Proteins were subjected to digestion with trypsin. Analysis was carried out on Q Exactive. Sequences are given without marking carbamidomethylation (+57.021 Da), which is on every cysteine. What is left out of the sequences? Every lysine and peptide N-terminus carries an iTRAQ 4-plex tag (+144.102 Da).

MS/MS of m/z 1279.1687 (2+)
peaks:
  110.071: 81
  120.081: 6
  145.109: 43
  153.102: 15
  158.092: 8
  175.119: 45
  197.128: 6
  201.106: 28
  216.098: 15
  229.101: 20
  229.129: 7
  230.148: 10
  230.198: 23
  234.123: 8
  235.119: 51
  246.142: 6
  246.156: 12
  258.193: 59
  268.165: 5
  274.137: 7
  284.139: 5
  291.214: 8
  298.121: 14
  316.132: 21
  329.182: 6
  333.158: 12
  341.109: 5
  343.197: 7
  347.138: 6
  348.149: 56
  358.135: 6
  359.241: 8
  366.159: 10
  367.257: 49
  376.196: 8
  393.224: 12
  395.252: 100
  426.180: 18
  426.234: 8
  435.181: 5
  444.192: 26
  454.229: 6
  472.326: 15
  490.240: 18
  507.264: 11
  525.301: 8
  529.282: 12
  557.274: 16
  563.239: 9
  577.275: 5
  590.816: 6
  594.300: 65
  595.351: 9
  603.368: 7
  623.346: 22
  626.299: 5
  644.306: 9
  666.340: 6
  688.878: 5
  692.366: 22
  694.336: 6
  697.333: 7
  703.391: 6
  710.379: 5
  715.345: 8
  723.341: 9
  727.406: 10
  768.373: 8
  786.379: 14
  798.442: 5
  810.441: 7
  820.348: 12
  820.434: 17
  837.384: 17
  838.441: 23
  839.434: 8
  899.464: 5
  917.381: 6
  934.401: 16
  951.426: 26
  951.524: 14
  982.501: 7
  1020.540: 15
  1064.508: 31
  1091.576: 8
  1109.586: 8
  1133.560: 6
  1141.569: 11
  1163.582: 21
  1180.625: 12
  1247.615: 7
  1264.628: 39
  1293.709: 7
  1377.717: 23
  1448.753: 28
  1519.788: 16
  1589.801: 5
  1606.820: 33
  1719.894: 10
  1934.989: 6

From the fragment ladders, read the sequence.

The 2+ precursor ion, m/z 1279.1687, has neutral mass 2556.323 Da.

y fragments, read from the C-terminus, starting with one water and one proton (19.018):
y1 175.119: +156.101 = R
y2 246.156: +71.037 = A
y3 393.224: +147.068 = F
y4 507.264: +114.040 = N
y5 594.300: +87.036 = S
y6 723.341: +129.041 = E
y7 837.384: +114.043 = N
y8 951.426: +114.042 = N
y9 1064.508: +113.082 = L/I
y10 1163.582: +99.074 = V
y11 1264.628: +101.046 = T
y12 1377.717: +113.089 = L/I
y13 1448.753: +71.036 = A
y14 1519.788: +71.035 = A
y15 1606.820: +87.032 = S
y16 1719.894: +113.074 = L/I
y18 1934.989: +215.095 = a gap, perhaps N + T, or Q + S
Difference between MH+ and the last y ion: 622.34 = an unread stretch

Series: b; read from: N-terminus; start: a proton (1.007):
b1 258.193: +257.186 = L/I with the terminal +144.10
b2 395.252: +137.059 = H
b4 623.346: +228.094 = a gap, perhaps D + L/I, or E + V, or M + P, or N + N
b5 710.379: +87.033 = S
b6 838.441: +128.062 = Q
b7 951.524: +113.083 = L/I
b9 1109.586: +158.062 = a gap, perhaps A + S, or G + T
b10 1180.625: +71.039 = A
b11 1293.709: +113.084 = L/I

That gives LH<228.094>SQLSAALTVLNNESNFAR; these steps do not settle the rest. Mass does not tell L from I, so L stands for either.

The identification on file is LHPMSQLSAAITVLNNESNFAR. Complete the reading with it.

PM accounts for the 228.094 gap (calc. 228.093).
Whole peptide: calculated 2556.324 Da, measured 2556.323.

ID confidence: firm
Marked peaks:
- 110.071: imm(H)
- 120.081: imm(F)
- 145.109: tag ion
- 158.092: y1-NH3
- 175.119: y1
- 201.106: internal PM-CO
- 216.098: internal SQ
- 229.101: internal PM
- 229.129: y2-NH3
- 230.198: a1
- 235.119: internal HP
- 246.156: y2
- 258.193: b1
- 298.121: internal PMS-H2O
- 316.132: internal PMS
- 329.182: internal SQL
- 333.158: internal NFA
- 343.197: internal LSAA
- 347.138: internal MSQ
- 358.135: internal NNE
- 366.159: internal HPM
- 367.257: a2
- 376.196: y3-NH3
- 393.224: y3
- 395.252: b2
- 444.192: internal PMSQ
- 490.240: y4-NH3
- 507.264: y4
- 557.274: internal PMSQL
- 577.275: y5-NH3
- 594.300: y5
- 595.351: a4
- 623.346: b4
- 644.306: internal PMSQLS
- 688.878: b12-H2O(2+)
- 692.366: b5-H2O
- 710.379: b5
- 723.341: y6
- 810.441: a6
- 837.384: y7
- 838.441: b6
- 934.401: y8-NH3
- 951.426: y8
- 951.524: b7
- 1020.540: b8-H2O
- 1064.508: y9
- 1091.576: b9-H2O
- 1109.586: b9
- 1141.569: y21-H2O(2+)
- 1163.582: y10
- 1180.625: b10
- 1264.628: y11
- 1293.709: b11
- 1377.717: y12
- 1448.753: y13
- 1519.788: y14
- 1589.801: y15-NH3
- 1606.820: y15
- 1719.894: y16
- 1934.989: y18